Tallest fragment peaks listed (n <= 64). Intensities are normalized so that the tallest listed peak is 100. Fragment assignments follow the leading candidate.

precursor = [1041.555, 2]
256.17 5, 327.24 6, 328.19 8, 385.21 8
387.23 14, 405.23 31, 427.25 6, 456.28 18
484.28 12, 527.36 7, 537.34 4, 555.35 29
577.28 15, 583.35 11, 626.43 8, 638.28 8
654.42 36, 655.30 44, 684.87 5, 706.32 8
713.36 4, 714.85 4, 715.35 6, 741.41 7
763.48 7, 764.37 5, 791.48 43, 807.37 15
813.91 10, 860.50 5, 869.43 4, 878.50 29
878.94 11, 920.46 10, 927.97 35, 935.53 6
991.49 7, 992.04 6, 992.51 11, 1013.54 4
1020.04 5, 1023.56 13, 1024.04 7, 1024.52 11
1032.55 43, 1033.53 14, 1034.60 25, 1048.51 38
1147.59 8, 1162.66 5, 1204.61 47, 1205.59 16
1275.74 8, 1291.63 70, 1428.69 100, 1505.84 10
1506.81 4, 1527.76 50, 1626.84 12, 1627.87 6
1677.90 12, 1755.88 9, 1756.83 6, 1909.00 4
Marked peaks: 1428.69 (y14) | 1291.63 (y13) | 1527.76 (y15) | 1204.61 (y12) | 791.48 (b7) | 1032.55 (precursor-H2O++) | 1048.51 (y10) | 654.42 (b6) | 927.97 (y18++) | 405.23 (y3) | 878.50 (b8) | 555.35 (b5) | 1034.60 (b10) | 456.28 (b4) | 807.37 (y7) | 577.28 (y5) | 1677.90 (b17) | 1626.84 (y16) | 1505.84 (b15) | 920.46 (y8) | 813.91 (y16++) | 1755.88 (y17) | 1147.59 (y11) | 706.32 (y6) | 626.43 (a6) | 1275.74 (b13) | 328.19 (internal VEV) | 991.49 (y9) | 527.36 (a5) | 327.24 (b3) | 715.35 (y14++ isotope) | 992.04 (y19++) | 935.53 (b9) | 1162.66 (b12) | 764.37 (y15++) | 860.50 (b8-H2O) | 869.43 (y17-H2O++) | 714.85 (y14++) | 537.34 (b5-H2O)
Suggested sequence: VKVEVVHSGVGAITEGDVMR - confident
Mods: none | Elemental formula: C89H152N26O29S | Protein match: Translation initiation factor IF-2 (infB, Q1DAM6) | Position in protein: 898-917 | Protein's organism: Myxococcus xanthus

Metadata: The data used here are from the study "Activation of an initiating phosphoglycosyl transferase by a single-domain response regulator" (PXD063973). Material from Myxococcus xanthus DK 1622 was analysed. Recorded for this sample: strain: DK1622 background; material: cells. Digestion: trypsin. Spectra were acquired by HCD fragmentation; the instrument was Orbitrap Exploris 480.